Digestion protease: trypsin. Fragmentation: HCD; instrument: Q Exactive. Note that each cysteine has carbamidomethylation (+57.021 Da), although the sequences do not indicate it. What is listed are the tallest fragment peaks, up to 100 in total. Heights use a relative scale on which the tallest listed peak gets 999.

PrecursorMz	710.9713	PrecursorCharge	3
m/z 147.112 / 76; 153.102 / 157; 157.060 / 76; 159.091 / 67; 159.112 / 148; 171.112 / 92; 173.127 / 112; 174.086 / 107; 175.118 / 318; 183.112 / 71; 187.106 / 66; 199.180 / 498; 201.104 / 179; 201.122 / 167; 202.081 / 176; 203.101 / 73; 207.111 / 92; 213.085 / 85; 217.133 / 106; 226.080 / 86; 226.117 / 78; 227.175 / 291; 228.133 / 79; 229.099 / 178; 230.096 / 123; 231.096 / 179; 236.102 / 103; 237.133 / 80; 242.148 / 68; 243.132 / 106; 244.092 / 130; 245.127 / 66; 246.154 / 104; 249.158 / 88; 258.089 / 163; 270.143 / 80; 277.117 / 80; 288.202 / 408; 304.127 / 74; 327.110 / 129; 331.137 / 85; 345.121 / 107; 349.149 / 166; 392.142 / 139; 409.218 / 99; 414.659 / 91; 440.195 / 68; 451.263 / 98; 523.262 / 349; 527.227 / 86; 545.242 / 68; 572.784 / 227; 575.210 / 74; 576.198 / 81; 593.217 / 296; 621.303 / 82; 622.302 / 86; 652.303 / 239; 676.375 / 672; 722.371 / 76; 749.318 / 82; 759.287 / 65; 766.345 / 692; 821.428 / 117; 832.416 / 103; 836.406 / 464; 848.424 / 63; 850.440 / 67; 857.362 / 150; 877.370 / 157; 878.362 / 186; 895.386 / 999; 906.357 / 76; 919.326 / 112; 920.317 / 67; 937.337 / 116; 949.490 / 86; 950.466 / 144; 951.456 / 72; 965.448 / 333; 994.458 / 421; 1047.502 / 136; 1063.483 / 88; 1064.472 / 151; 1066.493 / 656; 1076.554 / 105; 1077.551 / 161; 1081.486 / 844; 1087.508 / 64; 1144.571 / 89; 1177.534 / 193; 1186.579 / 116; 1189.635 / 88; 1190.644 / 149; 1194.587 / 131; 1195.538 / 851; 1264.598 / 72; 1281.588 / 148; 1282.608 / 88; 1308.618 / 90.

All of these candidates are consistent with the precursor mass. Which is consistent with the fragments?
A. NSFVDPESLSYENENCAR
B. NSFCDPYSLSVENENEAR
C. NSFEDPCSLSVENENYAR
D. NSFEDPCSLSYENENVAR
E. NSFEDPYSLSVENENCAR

Chosen: C (NSFEDPCSLSVENENYAR). Series b and y, matched ions: 4 for A, 5 for B, 14 for C, 10 for D and 5 for E.

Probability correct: 99%
Annotation: 175.118 is y1, 246.154 is y2, 409.218 is y3, 523.262 is y4, 652.303 is y5, 766.345 is y6, 895.386 is y7, 994.458 is y8, 1081.486 is y9, 1281.588 is y11, 202.081 is b2, 349.149 is b3, 593.217 is b5, 937.337 is b8, 749.318 is y6-NH3, 877.370 is y7-H2O, 878.362 is y7-NH3, 1063.483 is y9-H2O, 1064.472 is y9-NH3, 1177.534 is y10-NH3, 331.137 is b3-H2O, 575.210 is b5-H2O, 576.198 is b5-NH3, 919.326 is b8-H2O, 920.317 is b8-NH3, 174.086 is a2, 327.110 is int. PCS-H2O, 345.121 is int. PCS, 392.142 is int. FED